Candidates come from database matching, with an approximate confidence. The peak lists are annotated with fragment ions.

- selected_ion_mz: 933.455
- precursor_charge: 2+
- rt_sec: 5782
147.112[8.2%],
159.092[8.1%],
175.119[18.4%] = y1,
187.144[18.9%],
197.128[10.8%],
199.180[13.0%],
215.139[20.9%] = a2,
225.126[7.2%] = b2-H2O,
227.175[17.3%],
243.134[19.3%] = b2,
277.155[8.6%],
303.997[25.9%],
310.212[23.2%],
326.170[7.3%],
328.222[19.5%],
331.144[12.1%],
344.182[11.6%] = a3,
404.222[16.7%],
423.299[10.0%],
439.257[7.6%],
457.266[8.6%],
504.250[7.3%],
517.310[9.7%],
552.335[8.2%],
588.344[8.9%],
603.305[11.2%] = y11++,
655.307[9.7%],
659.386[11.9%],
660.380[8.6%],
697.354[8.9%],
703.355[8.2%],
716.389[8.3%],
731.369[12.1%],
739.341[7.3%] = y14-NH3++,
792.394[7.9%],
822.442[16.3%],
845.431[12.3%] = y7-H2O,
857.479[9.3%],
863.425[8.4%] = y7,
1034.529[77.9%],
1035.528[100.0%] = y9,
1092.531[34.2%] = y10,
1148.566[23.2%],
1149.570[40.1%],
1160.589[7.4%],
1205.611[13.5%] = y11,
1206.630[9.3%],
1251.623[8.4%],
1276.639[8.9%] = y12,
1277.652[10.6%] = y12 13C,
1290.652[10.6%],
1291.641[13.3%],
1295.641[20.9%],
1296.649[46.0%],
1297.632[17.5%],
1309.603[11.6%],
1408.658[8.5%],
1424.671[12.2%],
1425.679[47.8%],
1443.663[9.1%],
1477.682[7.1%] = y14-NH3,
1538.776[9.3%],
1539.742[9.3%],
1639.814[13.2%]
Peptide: ELESMALGTASEVMEIR
Reliability: very likely
Chemical formula: C77H132N20O29S2
Backbone bonds with an ion: 7 of 16
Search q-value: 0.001
Protein: Transforming acidic coiled-coil containing protein 2 (TACC2, A0A3Q1N9Q2)
Protein positions: 2555-2571
Species: Bos taurus
Precursor neutral mass: 1864.895 Da

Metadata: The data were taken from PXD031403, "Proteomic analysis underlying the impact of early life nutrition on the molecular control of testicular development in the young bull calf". The sample was taken from Bos taurus. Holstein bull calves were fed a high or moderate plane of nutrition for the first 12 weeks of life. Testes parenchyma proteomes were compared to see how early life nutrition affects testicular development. Experimental condition: material: testes parenchyma. Proteolysis was carried out with trypsin. Instrument: Q Exactive, HCD.